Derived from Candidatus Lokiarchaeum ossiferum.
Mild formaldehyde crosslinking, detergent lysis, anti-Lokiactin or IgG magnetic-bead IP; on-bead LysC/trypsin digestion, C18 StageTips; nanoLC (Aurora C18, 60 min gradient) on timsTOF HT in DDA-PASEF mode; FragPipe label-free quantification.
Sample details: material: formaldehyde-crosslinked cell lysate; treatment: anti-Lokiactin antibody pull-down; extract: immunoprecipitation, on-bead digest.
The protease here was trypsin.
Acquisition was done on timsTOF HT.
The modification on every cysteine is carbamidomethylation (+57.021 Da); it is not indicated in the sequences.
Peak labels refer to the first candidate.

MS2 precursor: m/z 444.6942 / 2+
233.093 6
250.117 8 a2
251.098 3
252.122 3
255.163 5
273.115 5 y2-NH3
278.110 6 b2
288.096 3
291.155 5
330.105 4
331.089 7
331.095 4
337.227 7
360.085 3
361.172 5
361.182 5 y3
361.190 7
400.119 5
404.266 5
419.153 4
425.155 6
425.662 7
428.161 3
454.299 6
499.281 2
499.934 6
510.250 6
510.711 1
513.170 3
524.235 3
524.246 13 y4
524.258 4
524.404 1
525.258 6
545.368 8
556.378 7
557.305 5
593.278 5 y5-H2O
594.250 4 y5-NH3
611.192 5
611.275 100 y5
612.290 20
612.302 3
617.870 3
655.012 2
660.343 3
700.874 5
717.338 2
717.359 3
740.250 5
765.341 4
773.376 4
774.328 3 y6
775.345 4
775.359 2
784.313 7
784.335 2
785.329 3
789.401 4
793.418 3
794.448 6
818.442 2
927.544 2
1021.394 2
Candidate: NYSYADR
Match confidence: strong
Next best: n/a
Molecular formula: C38H53N11O14
Calculated monoisotopic mass: 887.3773 Da
Mass error: -3.9 ppm
Explained intensity: 38%
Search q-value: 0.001
Source protein: Uncharacterized protein (NEF87_001880, A0ABY6HQ04)
Protein positions: 214-220
Taxon: Candidatus Lokiarchaeum
Measured neutral mass: 887.374 Da
Residues whose order the peaks leave open: A5-R7